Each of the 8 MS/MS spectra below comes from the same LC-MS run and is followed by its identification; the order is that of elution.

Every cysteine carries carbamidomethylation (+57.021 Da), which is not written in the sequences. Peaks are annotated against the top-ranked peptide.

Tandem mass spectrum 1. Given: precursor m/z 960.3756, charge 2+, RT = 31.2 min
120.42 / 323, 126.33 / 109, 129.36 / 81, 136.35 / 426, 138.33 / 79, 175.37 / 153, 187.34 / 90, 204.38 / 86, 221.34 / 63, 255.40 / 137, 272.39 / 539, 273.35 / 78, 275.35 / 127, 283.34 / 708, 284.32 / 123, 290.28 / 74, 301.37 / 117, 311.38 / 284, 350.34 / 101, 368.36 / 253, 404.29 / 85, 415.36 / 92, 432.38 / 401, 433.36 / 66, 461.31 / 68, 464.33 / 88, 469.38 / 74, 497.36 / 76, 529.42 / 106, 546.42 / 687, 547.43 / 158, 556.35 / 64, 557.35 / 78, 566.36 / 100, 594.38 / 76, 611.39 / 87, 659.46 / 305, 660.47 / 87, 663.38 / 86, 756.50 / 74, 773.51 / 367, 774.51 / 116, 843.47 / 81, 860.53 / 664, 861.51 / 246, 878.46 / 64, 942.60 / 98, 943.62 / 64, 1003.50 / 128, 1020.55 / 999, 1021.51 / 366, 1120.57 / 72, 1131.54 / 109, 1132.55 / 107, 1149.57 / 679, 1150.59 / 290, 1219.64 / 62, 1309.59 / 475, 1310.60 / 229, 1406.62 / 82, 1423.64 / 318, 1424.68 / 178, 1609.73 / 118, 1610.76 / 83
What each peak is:
1020.55 y8
283.34 a2
546.42 y4
1149.57 y9
860.53 y7
272.39 y2
1309.59 y10
136.35 imm. Y
432.38 y3
773.51 y6
1021.51 y8 isotope
1423.64 y11
659.46 y5
1150.59 y9 isotope
311.38 b2
368.36 b3
861.51 y7 isotope
1310.60 y10 isotope
1424.68 y11 isotope
547.43 y4 isotope
175.37 y1
1003.50 y8-NH3
1609.73 y13
774.51 y6 isotope
1131.54 y9-H2O
529.42 y4-NH3
350.34 b3-H2O
566.36 y9-H2O++
415.36 y3-NH3
611.39 b5
660.47 y5 isotope
1610.76 y13 isotope
1406.62 y11-NH3
843.47 y7-NH3
497.36 b4
594.38 b5-NH3
469.38 a4
756.50 y6-NH3
433.36 y3 isotope
Peptide candidates:
1. FYGENCECSNINCPR, 0.99
Modifications: only the fixed ones | Molecular formula: C77H114N24O28S3 | Precursor mass error: -1.6 ppm | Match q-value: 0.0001 | Species: Exaiptasia diaphana | Residues whose order the peaks leave open: F1-Y2

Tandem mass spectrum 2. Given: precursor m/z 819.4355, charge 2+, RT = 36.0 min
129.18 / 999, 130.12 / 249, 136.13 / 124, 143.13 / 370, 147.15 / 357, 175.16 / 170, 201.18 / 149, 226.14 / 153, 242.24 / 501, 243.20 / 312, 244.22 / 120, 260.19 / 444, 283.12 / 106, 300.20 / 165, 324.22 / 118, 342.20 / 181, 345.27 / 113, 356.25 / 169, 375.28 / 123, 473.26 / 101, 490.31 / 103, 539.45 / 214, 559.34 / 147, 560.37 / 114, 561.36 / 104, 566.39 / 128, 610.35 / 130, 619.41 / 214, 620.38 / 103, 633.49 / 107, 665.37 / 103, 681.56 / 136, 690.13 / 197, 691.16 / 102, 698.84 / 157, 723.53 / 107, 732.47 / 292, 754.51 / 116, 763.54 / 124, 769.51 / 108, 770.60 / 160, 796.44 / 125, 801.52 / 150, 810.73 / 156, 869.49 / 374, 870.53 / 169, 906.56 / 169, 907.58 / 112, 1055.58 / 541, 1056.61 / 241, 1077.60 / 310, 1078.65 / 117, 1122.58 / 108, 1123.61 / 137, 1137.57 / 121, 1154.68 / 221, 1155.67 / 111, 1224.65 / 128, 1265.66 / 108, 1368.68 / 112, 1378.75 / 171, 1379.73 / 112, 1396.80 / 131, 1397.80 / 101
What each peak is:
129.18 y1-H2O
1055.58 y8
242.24 b2
260.19 y2
869.49 y7
147.15 y1
732.47 y6
1056.61 y8 isotope
1154.68 y9
619.41 y5
690.13 b11++ or y11-H2O++
1378.75 b11
356.25 b3
870.53 y7 isotope
906.56 b7
698.84 y11++
810.73 prec-H2O++
1396.80 y11
566.39 b5-NH3
375.28 y3
1137.57 y9-NH3
907.58 b7 isotope
1155.67 y9 isotope
769.51 b6
1265.66 y10-NH3
620.38 y5 isotope
490.31 y4
473.26 y4-NH3
1397.80 y11 isotope
Peptide candidates:
1. LKNQVWHLEDDLK, 0.99
Modifications: none | Molecular formula: C74H116N20O22 | Precursor mass error: -0.5 ppm | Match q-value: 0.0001 | Residues whose order the peaks leave open: L1-K2

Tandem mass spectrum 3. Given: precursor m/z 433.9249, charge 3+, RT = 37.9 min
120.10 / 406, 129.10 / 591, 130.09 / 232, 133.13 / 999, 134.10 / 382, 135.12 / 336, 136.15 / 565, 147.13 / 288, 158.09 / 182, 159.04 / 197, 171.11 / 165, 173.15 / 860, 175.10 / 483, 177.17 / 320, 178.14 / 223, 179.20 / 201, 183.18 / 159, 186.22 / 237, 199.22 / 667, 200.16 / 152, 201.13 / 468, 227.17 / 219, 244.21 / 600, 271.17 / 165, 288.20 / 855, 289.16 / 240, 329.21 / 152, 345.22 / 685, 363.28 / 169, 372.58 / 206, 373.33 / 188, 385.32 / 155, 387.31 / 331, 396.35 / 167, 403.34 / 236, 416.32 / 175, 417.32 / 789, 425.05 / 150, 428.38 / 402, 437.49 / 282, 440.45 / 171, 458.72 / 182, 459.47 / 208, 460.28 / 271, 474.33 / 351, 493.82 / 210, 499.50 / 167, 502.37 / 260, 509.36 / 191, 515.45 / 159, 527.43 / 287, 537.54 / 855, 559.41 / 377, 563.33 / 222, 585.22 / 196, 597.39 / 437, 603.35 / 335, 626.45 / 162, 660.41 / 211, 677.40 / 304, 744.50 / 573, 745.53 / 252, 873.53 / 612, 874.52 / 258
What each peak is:
173.15 y3++
288.20 y2
537.54 y10++
345.22 y3
199.22 a2
873.53 y8
744.50 y7
175.10 y1
559.41 y5
437.49 y8++
460.28 y4
874.52 y8 isotope
745.53 y7 isotope
563.33 b11++
227.17 b2
493.82 y9++
158.09 y1-NH3
271.17 y2-NH3
Peptide candidates:
1. IISLEGKVDGLR, 0.99
Modifications: none | Molecular formula: C57H102N16O18 | Precursor mass error: -2.3 ppm | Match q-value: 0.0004 | Residues whose order the peaks leave open: G6-K7

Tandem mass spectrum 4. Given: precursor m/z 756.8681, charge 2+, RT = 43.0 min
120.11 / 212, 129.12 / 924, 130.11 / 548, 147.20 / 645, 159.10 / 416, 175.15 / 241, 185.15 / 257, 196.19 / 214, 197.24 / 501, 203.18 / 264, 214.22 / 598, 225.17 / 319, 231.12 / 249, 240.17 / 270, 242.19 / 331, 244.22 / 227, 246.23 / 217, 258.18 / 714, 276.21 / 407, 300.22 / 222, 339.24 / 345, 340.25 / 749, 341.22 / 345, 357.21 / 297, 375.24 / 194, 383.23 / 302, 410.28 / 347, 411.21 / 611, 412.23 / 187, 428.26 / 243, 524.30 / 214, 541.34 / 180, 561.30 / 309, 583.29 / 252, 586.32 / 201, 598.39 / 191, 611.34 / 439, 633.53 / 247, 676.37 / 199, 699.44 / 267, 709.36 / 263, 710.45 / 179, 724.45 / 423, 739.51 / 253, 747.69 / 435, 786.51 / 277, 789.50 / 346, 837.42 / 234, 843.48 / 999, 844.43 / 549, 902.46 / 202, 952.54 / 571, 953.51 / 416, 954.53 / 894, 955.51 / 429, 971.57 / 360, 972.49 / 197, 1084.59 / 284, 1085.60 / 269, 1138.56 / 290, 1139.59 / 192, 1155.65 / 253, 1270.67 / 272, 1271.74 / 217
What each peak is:
129.12 y1-H2O
147.20 y1
952.54 b8
611.34 b5
747.69 prec-H2O++
724.45 b6
159.10 imm. W
953.51 b8 isotope
276.21 y2
789.50 y6
561.30 y4
357.21 y3-H2O
1138.56 b9
203.18 a2
583.29 a5
231.12 b2
837.42 b7
902.46 y7
676.37 y5
375.24 y3
1139.59 b9 isotope
Peptide candidates:
1. TEQDHIIDWVEK, 0.99
Modifications: none | Molecular formula: C67H101N17O23 | Precursor mass error: -2.6 ppm | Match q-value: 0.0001 | Species: Exaiptasia diaphana | Residues whose order the peaks leave open: T1-E2, Q3-H5

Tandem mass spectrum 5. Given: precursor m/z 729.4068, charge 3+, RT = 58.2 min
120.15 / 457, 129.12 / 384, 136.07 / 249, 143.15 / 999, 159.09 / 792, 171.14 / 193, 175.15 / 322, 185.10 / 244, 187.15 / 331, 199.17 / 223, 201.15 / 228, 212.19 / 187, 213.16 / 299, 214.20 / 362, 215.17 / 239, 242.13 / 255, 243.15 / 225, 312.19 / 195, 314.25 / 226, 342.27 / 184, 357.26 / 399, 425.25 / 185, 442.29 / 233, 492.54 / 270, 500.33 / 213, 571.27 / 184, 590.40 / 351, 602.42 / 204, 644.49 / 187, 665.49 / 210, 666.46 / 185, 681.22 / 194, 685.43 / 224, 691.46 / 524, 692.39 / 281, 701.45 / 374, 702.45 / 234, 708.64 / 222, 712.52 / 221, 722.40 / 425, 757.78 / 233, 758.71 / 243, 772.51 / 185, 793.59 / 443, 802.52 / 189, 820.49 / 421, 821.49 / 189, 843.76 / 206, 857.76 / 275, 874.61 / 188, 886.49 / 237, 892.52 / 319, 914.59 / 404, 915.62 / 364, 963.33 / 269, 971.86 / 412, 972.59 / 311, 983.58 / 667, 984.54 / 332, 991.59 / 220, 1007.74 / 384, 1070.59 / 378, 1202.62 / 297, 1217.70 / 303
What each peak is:
159.09 a2
983.58 y9
120.15 imm. F
129.12 y1-H2O
1070.59 y10
701.45 y6
984.54 y9 isotope
187.15 b2
1217.70 y11
492.54 y9++
886.49 y8
991.59 y18-H2O++
602.42 b11++
772.51 y7
Peptide candidates:
1. SVQTLVVLEFSPNAPEVTKK, 0.90
Modifications: none | Molecular formula: C99H164N24O31 | Precursor mass error: -0.4 ppm | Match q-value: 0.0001 | Species: Exaiptasia diaphana | Residues whose order the peaks leave open: S1-V2, Q3-E9, P15-K20

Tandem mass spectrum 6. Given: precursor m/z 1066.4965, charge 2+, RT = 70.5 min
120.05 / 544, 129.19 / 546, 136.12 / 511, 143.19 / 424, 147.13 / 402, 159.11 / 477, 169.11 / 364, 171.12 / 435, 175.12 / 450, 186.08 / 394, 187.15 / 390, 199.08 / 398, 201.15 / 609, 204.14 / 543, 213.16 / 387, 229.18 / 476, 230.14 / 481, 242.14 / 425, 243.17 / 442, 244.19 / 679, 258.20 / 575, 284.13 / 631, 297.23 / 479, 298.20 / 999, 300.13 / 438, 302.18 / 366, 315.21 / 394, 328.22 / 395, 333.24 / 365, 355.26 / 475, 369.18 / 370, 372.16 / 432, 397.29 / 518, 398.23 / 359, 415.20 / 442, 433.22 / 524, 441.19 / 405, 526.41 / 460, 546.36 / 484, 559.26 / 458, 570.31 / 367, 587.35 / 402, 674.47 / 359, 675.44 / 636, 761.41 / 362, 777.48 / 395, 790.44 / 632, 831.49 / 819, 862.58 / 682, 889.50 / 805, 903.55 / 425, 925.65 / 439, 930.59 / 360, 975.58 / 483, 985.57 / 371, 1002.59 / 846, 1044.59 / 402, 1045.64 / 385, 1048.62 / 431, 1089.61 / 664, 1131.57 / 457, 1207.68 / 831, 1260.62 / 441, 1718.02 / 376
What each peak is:
1002.59 y9
889.50 y8
675.44 y6
790.44 y7
129.19 y1-H2O
204.14 y2
433.22 y4
546.36 y5
1131.57 y10
1260.62 y11
300.13 b3
171.12 b2
143.19 a2
147.13 y1
587.35 b6
Peptide candidates:
1. VAETGEDGLEELVDELNDGK, 0.99
Modifications: none | Molecular formula: C88H142N22O39 | Precursor mass error: -0.9 ppm | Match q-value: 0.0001 | Residues whose order the peaks leave open: V1-A2, T4-E6, D7-L9, N17-D18

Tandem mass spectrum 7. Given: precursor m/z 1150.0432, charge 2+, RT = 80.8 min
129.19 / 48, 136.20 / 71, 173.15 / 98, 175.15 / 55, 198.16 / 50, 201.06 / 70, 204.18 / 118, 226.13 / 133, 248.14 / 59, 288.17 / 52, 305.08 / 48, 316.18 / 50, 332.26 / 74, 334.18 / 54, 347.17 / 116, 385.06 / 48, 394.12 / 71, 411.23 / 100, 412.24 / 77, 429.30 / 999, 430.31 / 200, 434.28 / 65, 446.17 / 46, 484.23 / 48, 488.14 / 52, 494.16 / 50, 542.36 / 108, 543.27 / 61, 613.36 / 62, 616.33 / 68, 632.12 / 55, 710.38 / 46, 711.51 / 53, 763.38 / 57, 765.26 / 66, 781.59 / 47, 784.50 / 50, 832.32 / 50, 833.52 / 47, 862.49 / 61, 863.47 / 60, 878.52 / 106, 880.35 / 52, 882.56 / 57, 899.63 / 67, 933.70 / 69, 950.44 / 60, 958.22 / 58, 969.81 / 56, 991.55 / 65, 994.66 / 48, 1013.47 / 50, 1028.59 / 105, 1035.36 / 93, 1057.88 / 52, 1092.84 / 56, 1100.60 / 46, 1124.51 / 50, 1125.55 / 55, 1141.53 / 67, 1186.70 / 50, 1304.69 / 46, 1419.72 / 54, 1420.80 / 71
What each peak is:
429.30 y4
204.18 y2
542.36 y5
1028.59 y9
411.23 y4-H2O
173.15 a2
332.26 y3
136.20 imm. Y
201.06 b2
616.33 b6-H2O
899.63 y8
862.49 b8-H2O
882.56 y8-NH3
763.38 b7-H2O
1419.72 y12
288.17 b3
880.35 b8
784.50 y7
129.19 y1-H2O
710.38 y12++
1304.69 y11
Peptide candidates:
1. SLSCGEFVDYLEDELLPQGK, 0.99
Modifications: only the fixed ones | Molecular formula: C101H155N23O36S | Precursor mass error: -0.3 ppm | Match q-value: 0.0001 | Species: Exaiptasia diaphana | Residues whose order the peaks leave open: S1-L2, C4-V8, Y10-L11, E14-L15, G19-K20

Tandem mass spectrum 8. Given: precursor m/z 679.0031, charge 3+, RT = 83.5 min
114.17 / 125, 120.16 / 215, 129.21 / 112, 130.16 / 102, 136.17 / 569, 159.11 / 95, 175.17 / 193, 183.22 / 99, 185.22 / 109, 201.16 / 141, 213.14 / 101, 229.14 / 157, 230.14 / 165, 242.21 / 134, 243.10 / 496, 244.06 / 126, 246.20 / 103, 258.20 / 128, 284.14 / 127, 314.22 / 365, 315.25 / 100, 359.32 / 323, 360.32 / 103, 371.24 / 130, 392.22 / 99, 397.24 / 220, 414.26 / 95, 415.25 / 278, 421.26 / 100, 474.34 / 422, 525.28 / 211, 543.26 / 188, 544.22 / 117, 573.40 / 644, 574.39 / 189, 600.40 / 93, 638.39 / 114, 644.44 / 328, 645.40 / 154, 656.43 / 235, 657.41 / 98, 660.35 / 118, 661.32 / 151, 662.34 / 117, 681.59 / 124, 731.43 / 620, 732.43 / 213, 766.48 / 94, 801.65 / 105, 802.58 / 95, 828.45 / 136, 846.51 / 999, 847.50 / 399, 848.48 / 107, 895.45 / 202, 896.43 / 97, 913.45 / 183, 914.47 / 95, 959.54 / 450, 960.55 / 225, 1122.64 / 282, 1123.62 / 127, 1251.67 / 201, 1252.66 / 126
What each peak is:
846.51 y8
573.40 y5
731.43 y7
136.17 imm. Y
243.10 b2
959.54 y9
474.34 y4
847.50 y8 isotope
314.22 b3
644.44 y6
359.32 y3
1122.64 y10
415.25 b4
656.43 b6
960.55 y9 isotope
397.24 b4-H2O
732.43 y7 isotope
525.28 b5-H2O
895.45 b8-H2O or b16++
1251.67 y11
175.17 y1
574.39 y5 isotope
543.26 b5
913.45 b8
229.14 y2-NH3
645.40 y6 isotope
828.45 y8-H2O
1123.62 y10 isotope
1252.66 y11 isotope
114.17 b1
681.59 y12-H2O++
638.39 b6-H2O
246.20 y2
360.32 y3 isotope
657.41 b6 isotope
914.47 b8 isotope
766.48 b7-H2O
Peptide candidates:
1. (+42.01)-AEATQLQEYLDSAVDIAR, 0.99
Modifications: acetylation on the N-terminus | Molecular formula: C87H139N23O33 | Precursor mass error: -1.5 ppm | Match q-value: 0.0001 | Species: Exaiptasia diaphana | Residues whose order the peaks leave open: none

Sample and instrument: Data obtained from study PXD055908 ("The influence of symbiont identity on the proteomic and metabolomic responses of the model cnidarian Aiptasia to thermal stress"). The sample was sourced from Exaiptasia diaphana. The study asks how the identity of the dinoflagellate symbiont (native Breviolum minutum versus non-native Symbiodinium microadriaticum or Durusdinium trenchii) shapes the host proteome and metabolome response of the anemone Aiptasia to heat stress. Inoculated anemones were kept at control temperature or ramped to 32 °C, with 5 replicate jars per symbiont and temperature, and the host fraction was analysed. Conditions of this sample: material: host tissue fraction (symbionts removed). The digest was prepared with trypsin. How were the spectra acquired? On Orbitrap Fusion Lumos, using HCD. Fragments were measured at unit resolution, so match them within 0.5 m/z.